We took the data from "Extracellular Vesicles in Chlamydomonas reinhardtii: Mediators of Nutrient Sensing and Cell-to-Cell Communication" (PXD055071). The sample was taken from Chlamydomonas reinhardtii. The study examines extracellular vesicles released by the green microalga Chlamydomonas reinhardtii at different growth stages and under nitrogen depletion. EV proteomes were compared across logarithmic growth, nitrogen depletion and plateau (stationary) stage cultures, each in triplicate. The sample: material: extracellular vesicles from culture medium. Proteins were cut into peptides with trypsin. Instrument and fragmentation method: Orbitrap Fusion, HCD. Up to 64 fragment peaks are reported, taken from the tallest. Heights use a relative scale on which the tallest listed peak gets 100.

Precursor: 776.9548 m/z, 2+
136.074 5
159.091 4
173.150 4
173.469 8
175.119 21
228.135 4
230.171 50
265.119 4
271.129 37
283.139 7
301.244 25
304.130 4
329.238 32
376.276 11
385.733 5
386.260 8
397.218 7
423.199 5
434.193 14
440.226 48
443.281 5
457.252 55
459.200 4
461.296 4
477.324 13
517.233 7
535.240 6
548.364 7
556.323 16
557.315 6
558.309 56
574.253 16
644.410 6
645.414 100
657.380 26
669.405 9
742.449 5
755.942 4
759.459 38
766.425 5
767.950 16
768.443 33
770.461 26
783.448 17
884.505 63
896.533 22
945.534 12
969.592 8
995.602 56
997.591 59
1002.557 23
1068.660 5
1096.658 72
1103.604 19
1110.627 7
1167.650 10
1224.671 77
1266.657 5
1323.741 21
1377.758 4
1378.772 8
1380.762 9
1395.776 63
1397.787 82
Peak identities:
ion	m/z
y1+ +R	175.119
y4+ +PGQ	457.252
y5+ +V	556.323
y6+ +I	669.405
y7+ +N	783.448
y8+ +L	896.533
y9+ +V	995.602
y10+ +D	1110.627
y11+ +G	1167.650
y12+ +G	1224.671
b1+ +[TMT6plex]-V	329.238
b2+ +G	386.260
b3+ +G	443.281
b4+ +D	558.309
b5+ +V	657.380
b6+ +L	770.461
b7+ +N	884.505
b8+ +I	997.591
b9+ +V	1096.658
y4-NH3+	440.226
y7-NH3+	766.425
a1+	301.244
a8+	969.592
a9+	1068.660
precursor-H2O++	767.950
precursor-NH3++	768.443
int. LN	228.135
int. PGQ	283.139
tag ion	230.171
Interpretation: [TMT6plex]-VGGDVLNIVPGQR (confident, 99%)
Modified residues: a TMT 6/10/11-plex tag on the N-terminus
Calculated monoisotopic mass: 1551.8936 Da
Precursor mass error: +0.9 ppm
Cleavages seen: 10 of 12
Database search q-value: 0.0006
Precursor neutral mass: 1551.895 Da
Specificity: one end was not made by the enzyme